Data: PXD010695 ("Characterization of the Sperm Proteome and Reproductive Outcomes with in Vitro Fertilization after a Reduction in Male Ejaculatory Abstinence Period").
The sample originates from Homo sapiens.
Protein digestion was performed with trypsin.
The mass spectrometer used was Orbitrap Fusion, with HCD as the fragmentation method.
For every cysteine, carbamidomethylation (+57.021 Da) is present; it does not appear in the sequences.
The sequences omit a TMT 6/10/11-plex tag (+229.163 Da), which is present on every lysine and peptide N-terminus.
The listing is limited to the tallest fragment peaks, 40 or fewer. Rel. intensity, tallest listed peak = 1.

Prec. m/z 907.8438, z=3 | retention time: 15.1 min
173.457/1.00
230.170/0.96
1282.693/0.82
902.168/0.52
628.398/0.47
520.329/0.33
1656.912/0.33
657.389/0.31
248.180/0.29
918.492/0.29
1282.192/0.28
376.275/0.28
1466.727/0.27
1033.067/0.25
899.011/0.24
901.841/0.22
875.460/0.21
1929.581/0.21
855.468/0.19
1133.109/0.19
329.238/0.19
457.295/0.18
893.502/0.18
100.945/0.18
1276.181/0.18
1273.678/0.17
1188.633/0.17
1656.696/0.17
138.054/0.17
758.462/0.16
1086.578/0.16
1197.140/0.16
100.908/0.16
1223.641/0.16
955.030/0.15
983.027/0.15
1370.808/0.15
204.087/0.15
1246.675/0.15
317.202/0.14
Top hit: VQTSLCPAHQDKLQHGSK (0.99)
Modifications: only the fixed ones
Elemental formula: C109[13C]12H200N31[15N]3O34S
Matched intensity: 51%
Cleavages seen: 11 of 17
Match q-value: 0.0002
Protein match: Semenogelin-1 (SEMG1, P04279)
Protein positions: 234-251
Taxon: Homo sapiens
Peak labels:
y1 +K	376.28
y3 +GS	520.33
y4 +H	657.39
y7++ +KLQ	628.40
y8 +D	1370.81
y16++	1133.11
y17++ +Q	1197.14
b1 +V	329.24
b2 +Q	457.30
b5 +TSL	758.46
b6 +C	918.49
b8 +PA	1086.58
b9 +H	1223.64
b11 +QD	1466.73
b14++ +KLQ	1033.07
y12-H2O++	893.50
y17-NH3++	1188.63
precursor-H2O+++	901.84
precursor-NH3+++	902.17
cleaved tag	230.17